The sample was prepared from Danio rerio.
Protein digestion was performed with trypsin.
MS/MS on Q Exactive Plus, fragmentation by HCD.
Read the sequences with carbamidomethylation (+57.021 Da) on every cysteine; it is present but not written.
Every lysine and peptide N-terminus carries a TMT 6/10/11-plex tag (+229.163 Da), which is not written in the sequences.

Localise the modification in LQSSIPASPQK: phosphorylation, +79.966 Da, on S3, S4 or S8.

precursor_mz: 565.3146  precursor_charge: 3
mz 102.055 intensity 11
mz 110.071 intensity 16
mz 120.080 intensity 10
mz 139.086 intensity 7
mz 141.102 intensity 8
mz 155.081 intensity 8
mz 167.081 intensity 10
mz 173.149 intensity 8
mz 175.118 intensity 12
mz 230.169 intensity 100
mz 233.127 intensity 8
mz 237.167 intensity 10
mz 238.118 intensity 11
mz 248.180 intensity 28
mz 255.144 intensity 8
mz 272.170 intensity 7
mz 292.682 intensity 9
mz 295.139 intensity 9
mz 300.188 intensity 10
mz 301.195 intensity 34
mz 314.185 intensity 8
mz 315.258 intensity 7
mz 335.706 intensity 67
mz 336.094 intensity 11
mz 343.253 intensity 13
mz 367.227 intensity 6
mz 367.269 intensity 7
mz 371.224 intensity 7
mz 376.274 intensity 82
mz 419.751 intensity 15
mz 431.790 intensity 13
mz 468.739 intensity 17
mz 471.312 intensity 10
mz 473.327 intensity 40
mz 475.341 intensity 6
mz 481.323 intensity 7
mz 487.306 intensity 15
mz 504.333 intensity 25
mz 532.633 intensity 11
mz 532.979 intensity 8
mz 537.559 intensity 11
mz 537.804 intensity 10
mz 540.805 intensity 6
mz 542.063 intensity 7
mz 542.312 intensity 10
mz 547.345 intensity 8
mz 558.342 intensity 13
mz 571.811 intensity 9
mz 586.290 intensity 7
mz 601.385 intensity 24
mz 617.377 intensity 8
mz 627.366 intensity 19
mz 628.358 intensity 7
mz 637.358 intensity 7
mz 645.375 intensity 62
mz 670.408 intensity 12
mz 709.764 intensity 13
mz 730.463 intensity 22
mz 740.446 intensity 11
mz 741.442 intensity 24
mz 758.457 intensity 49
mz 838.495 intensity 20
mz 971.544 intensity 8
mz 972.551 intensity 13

On the basis of y6^2+ at 468.739, b4 at 645.375 and b5 at 758.457, the site that fits is S8, not S4. What is seen for y6^2+ at 468.739, b4 at 645.375 and b5 at 758.457 fits S8 and does not fit S3. The modification is placed on S8, which gives LQSSIPAS[+79.9663]PQK.

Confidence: 0.99
Fragment matches: 230.169 -> tag ion, 292.682 -> y3-NH3^2+, 301.195 -> y3^2+, 315.258 -> a1, 335.706 -> y4-H3PO4^2+, 336.094 -> internal PAS[+79.9663], 343.253 -> b1, 371.224 -> y5-H3PO4^2+, 376.274 -> y1, 419.751 -> y6-H3PO4^2+, 468.739 -> y6^2+, 471.312 -> b2, 487.306 -> y2-NH3, 504.333 -> y2, 558.342 -> b3, 601.385 -> y3, 617.377 -> a4, 627.366 -> b4-H2O, 645.375 -> b4, 670.408 -> y4-H3PO4, 730.463 -> a5, 740.446 -> b5-H2O, 758.457 -> b5